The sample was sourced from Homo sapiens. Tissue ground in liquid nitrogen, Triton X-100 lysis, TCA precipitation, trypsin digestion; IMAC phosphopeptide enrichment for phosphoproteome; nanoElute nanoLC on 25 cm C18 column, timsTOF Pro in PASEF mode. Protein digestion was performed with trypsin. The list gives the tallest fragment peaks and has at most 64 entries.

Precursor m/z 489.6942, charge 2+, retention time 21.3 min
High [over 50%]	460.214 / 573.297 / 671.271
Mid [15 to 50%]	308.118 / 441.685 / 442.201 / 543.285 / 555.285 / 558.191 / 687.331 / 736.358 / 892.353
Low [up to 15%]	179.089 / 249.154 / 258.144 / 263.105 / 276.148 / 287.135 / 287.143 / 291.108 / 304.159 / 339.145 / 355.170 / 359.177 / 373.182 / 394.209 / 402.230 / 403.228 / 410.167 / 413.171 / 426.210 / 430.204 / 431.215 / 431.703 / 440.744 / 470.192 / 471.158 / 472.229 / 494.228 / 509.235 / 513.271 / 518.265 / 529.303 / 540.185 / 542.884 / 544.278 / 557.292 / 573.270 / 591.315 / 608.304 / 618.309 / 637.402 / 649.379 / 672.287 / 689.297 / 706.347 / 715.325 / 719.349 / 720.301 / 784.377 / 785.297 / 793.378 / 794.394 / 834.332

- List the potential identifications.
  SGYLSS(+79.97)ER, probability 99%

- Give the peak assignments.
  y2 = 304.159, y3 = 471.158, y4 = 558.191, y5 = 671.271, y6 = 834.332, b3 = 308.118, y2-NH3 = 287.135, y3-H3PO4 = 373.182, y4-H3PO4 = 460.214, y4-H2O = 540.185, y5-H3PO4 = 573.297, y6-H3PO4 = 736.358, y7-H3PO4 = 793.378